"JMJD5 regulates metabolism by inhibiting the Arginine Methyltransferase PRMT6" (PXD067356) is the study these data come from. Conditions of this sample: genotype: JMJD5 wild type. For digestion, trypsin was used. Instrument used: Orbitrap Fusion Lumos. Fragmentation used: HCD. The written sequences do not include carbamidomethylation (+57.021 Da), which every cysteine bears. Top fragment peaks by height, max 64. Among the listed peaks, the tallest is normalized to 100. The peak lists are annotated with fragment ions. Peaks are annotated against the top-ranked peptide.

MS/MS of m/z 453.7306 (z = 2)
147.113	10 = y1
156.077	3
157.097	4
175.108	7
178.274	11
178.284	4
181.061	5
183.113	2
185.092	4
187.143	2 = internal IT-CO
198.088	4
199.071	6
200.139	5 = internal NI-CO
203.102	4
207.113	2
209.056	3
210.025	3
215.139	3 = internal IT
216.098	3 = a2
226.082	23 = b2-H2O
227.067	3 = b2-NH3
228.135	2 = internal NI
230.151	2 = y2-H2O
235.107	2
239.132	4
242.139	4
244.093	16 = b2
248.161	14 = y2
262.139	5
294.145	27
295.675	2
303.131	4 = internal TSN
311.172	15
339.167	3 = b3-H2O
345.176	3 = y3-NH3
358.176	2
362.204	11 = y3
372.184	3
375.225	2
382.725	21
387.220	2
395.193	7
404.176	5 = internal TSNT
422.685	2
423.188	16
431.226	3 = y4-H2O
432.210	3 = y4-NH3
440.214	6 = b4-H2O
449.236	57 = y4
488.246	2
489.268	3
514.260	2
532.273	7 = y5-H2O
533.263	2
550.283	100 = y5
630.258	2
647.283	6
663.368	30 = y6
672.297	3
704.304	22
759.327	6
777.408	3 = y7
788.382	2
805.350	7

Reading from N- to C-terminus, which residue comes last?
The residue is lysine (K).

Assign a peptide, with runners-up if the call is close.
1) ENITSNTK	0.99

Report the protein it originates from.
DmX-like protein 1 (DMXL1, Q9Y485, Homo sapiens), residues 1130 to 1137.